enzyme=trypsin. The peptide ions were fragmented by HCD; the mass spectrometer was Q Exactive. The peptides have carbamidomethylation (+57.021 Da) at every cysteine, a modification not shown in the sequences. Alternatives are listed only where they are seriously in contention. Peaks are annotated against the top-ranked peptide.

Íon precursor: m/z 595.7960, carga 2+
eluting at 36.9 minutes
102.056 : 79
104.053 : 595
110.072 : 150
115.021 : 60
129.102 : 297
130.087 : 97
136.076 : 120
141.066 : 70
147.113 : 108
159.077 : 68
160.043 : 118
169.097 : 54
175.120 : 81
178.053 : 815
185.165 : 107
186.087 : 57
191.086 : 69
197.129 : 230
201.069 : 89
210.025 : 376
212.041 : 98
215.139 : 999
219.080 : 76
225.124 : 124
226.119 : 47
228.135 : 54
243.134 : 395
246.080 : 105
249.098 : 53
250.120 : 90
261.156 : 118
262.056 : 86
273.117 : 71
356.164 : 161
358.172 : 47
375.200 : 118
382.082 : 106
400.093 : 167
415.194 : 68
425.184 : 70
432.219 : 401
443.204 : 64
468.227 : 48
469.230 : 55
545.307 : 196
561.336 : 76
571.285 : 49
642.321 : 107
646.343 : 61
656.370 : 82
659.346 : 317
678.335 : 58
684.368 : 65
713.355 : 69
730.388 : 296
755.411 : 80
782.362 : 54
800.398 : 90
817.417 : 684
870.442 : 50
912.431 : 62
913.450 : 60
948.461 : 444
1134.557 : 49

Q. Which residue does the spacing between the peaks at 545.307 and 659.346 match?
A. The two peaks differ by 114.039; this matches asparagine (N), residue mass 114.043.

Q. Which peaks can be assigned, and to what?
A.
a2	215.14
y8	817.42
Imm-M	104.05
y9	948.46
y4	432.22
b2	243.13
y6	659.35
y1-H2O	129.10
y7	730.39
y5	545.31
b3-H2O	356.16
b2-H2O	225.12
y2	261.16
y3	375.20
y1	147.11
y6-NH3	642.32
y1-NH3	130.09
y8-NH3	800.40
int. MS-H2O	201.07
a1	102.06
int. MS	219.08
int. SA-H2O	141.07
y7-NH3	713.36
int. MS-CO	191.09
y4-NH3	415.19
int. SA	159.08
b4-H2O	443.20
b9-H2O	912.43
int. AN	186.09
int. NL	228.14
y3-NH3	358.17

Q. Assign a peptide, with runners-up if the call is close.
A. ELMSANLGNNK
Match probability: 99%
Other candidates: nothing close

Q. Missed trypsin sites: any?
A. No site was missed.

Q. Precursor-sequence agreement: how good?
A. Expected m/z 595.7953; deviation +1.1 ppm.

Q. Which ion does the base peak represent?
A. Peak at m/z 215.139, assigned a2: the first 2 residues (EL), charge 1+, minus CO.